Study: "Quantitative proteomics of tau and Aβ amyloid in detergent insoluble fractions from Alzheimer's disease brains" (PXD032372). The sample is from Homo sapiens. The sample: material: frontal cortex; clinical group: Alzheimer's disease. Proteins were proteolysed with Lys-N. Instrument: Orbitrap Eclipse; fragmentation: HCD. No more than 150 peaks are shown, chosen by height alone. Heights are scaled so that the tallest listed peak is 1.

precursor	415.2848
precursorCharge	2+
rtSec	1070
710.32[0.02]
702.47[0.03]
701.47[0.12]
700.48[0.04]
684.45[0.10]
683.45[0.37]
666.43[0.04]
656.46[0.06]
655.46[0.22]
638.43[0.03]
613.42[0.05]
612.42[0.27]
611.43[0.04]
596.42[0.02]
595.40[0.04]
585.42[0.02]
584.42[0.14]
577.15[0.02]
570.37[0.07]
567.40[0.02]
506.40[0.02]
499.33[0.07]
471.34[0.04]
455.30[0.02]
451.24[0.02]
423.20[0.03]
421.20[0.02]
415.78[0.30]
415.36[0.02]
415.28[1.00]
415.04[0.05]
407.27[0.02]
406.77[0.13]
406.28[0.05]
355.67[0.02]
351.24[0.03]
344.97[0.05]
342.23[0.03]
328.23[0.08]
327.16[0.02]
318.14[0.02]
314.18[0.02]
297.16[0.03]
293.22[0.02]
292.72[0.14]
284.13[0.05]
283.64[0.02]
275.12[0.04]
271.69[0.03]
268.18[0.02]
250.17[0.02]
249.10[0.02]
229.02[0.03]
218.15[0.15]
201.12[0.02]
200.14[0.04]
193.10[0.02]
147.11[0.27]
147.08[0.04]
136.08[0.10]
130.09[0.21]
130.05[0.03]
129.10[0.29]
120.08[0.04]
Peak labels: 147.11 y1, 218.15 y2, 701.47 y6, 351.24 y6^2, 499.33 b4, 250.17 b4^2, 612.42 b5, 683.45 b6, 342.23 b6^2, 129.10 y1-H2O, 130.09 y1-NH3, 200.14 y2-H2O, 201.12 y2-NH3, 268.18 b2-NH3, 595.40 b5-NH3, 666.43 b6-NH3, 471.34 a4, 584.42 a5, 655.46 a6, 406.28 parent-H2O^2, 406.77 parent-NH3^2, 415.28 parent^2, 407.27 parent-NH3^2+i, 415.78 parent^2+i, 585.42 a5+i, 613.42 b5+i, 656.46 a6+i, 684.45 b6+i, 702.47 y6+i
Putative peptide: KRTLLAK, 0.90
Mods: none
Formula: C37H72N12O9
Explained intensity: 77%
Bonds covered: 4 of 6
Source protein: Excitatory amino acid transporter 1 (SLC1A3, P43003)
Protein positions: 24-30
Species: Homo sapiens
Order taken from the database: R2-L4